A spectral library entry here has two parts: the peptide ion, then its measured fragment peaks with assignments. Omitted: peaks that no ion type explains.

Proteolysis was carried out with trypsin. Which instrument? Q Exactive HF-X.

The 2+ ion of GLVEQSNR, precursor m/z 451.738
143.117 100 a2
171.112 49 b2
175.119 55 y1
376.194 24 y3
504.250 69 y4
615.280 16 y5-H2O
633.291 92 y5
732.361 60 y6
P(correct): 0.98